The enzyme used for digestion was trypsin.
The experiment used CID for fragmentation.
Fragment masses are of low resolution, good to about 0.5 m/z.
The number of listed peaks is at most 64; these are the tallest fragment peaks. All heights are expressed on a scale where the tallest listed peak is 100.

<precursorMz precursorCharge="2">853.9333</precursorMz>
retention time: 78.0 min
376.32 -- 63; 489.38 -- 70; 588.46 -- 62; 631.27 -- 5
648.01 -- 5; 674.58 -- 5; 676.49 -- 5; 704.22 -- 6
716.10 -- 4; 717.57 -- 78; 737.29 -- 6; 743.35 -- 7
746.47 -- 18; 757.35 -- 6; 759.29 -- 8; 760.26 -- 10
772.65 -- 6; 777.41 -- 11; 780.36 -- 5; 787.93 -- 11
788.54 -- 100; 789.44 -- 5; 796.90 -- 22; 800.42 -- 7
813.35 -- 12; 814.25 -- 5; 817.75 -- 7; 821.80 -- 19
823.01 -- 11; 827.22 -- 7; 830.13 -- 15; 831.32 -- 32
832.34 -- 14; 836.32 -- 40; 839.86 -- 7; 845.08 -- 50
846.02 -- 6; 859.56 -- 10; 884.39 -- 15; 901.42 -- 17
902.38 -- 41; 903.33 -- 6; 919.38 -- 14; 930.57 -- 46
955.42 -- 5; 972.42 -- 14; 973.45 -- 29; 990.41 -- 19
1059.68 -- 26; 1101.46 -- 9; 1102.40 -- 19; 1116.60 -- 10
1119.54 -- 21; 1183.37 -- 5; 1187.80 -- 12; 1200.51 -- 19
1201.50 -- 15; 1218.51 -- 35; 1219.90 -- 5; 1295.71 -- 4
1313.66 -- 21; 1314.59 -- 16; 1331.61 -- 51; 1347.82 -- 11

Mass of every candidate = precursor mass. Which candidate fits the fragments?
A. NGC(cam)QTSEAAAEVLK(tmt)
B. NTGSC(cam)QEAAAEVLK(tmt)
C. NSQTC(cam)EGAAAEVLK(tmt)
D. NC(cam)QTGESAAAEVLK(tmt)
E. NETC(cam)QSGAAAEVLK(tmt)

Option B, NTGSC(cam)QEAAAEVLK(tmt). The number of matched b and y ions is 16 for A, 20 for B, 15 for C, 14 for D and 14 for E.

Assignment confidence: very strong
Fragment ions:
788.54 → y5
717.57 → y4
489.38 → y2
376.32 → y1
588.46 → y3
1331.61 → b13
845.08 → prec-18^2
930.57 → y7
902.38 → b9-17
1218.51 → b12
831.32 → b8-17
973.45 → b10-17
1059.68 → y8
796.90 → y13^2
1119.54 → b11
1313.66 → b13-18
1102.40 → b11-17
990.41 → b10
1200.51 → b12-18
746.47 → y12^2
901.42 → b9-18
832.34 → b8-17+i
972.42 → b10-18
919.38 → b9
1187.80 → y9
1347.82 → y10
777.41 → b7
787.93 → y13-18^2
859.56 → y6
760.26 → b7-17
1101.46 → b11-18
759.29 → b7-18
903.33 → b9-17+i
631.27 → b6-17
674.58 → y10^2
789.44 → y5+i